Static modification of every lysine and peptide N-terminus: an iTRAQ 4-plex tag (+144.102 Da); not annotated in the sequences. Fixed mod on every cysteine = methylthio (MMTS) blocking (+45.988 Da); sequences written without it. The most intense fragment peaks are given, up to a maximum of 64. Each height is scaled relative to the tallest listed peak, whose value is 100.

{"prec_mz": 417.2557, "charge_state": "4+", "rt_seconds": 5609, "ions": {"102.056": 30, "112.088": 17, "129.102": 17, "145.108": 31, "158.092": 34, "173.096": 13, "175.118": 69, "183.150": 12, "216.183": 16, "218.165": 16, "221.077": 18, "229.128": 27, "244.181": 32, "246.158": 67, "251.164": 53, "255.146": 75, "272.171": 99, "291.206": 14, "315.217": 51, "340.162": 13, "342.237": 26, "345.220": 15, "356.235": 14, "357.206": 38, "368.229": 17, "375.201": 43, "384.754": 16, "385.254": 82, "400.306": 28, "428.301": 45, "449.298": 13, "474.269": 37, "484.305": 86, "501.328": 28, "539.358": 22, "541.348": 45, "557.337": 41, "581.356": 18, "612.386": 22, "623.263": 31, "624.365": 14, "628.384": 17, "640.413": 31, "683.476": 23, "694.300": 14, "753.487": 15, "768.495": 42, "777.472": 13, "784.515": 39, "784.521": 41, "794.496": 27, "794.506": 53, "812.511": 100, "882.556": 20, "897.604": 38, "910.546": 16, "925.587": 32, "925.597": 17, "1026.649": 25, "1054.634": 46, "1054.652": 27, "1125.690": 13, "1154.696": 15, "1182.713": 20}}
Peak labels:
* 102.056 = imm E
* 112.088 = imm R-NH3
* 145.108 = cleaved tag
* 158.092 = y1-NH3
* 175.118 = y1
* 218.165 = a1
* 246.158 = b1
* 251.164 = b3++
* 255.146 = y2-NH3
* 272.171 = y2
* 345.220 = b2
* 356.235 = b5++
* 368.229 = y3-NH3
* 385.254 = y3
* 484.305 = b3-NH3
* 501.328 = b3
* 541.348 = y5
* 581.356 = b4-NH3
* 612.386 = y6
* 784.515 = a6
* 794.496 = b6-H2O
* 812.511 = b6
* 897.604 = a7
* 925.597 = b7
* 1026.649 = a8
* 1054.634 = b8
* 1125.690 = b9
* 1154.696 = a10
* 1182.713 = b10
Best match: TVRPITIEAGVLPR, very strong
Modified residues: only the fixed ones | Elemental formula: C72[13C]3H132N21[15N]O20 | Theoretical neutral mass: 1665.0059 Da | Error: -7.3 ppm | Explained intensity: 56% | Bonds covered: 12 of 13 | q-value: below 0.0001 | Protein: Polyribonucleotide nucleotidyltransferase (pnp, B5EMD4) | Observed mass: 1664.994 Da

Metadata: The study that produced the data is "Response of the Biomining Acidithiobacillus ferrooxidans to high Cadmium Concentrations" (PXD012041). The origin of the sample is Acidithiobacillus ferrooxidans ATCC 53993. Sample conditions: strain: ATCC 53993; material: cells; itraq mix: control (114), adapted to 100 mM CdSO4 (115), 60 min shock in 75 mM CdSO4 (116). The proteins were cleaved with trypsin. MS used: TripleTOF 5600.